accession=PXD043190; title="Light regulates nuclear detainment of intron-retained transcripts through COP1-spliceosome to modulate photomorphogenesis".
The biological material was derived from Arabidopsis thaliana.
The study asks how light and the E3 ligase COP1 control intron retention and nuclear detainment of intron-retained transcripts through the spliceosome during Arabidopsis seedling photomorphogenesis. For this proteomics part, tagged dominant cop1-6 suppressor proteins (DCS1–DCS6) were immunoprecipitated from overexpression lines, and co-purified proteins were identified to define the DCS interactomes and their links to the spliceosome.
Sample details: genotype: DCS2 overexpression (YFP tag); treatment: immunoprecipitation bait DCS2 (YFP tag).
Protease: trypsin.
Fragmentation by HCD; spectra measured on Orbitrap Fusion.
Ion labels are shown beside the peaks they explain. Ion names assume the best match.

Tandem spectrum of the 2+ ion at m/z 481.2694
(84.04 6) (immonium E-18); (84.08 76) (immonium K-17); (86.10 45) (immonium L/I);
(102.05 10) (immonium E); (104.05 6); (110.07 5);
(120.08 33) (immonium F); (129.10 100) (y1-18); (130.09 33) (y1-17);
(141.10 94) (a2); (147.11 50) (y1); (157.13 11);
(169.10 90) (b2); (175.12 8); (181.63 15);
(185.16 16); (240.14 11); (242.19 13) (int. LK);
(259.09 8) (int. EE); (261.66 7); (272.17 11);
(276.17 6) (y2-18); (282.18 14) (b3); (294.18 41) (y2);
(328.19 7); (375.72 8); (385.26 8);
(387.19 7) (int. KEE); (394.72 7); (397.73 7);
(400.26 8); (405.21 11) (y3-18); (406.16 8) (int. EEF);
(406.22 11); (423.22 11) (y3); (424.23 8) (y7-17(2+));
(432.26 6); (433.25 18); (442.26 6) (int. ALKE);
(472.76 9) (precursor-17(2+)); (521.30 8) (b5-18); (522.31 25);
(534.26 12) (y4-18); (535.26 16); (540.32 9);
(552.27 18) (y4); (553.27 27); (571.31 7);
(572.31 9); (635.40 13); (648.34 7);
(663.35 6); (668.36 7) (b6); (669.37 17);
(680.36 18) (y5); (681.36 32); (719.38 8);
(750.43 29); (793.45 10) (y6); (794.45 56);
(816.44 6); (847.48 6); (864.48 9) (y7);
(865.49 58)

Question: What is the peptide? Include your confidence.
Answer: PALKEEFK
Assignment confidence: 99%
Other contenders: none in contention

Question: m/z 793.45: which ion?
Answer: The peak at m/z 793.45 comes from y6, that is, the last 6 residues (LKEEFK), charge 1+.

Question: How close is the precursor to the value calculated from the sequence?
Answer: Taking 481.2713 as the calculated m/z, the error equals -3.9 ppm.

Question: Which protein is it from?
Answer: Large ribosomal subunit protein uL5c (RPL5, O04603), residues 69 to 76.

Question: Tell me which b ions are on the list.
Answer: b2, b3 and b6.